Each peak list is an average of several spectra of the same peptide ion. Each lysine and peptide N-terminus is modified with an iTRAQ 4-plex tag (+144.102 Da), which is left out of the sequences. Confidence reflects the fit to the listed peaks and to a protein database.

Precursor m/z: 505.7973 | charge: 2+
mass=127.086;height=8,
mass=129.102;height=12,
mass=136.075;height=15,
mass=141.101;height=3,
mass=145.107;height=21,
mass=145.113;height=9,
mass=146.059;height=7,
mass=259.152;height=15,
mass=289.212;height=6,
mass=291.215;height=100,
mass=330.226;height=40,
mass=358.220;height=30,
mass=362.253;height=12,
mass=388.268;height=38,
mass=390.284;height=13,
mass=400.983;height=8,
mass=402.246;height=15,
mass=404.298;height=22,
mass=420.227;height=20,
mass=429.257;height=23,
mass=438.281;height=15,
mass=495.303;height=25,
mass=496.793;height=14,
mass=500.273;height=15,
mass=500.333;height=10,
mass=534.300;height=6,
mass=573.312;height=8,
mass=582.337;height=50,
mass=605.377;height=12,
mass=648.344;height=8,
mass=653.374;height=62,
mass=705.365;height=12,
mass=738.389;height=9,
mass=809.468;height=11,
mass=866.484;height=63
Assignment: GGVASGFK (99%)
Chemical formula: C40[13C]6H75N11[15N]2O12
Theoretical neutral mass: 1009.5800 Da
Cleavages seen: 7 of 7
Stretches of unproven order: none
Fragment matches: 291.215 = y1; 653.374 = y5; 582.337 = y4; 330.226 = a3; 358.220 = b3; 495.303 = y3; 429.257 = b4; 145.107 = whole tag; 438.281 = y2; 259.152 = b2; 496.793 = p-18(2+); 809.468 = y7; 573.312 = b6

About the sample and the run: Sample source (organism): Plasmodium falciparum. Ion dissociation was performed by HCD.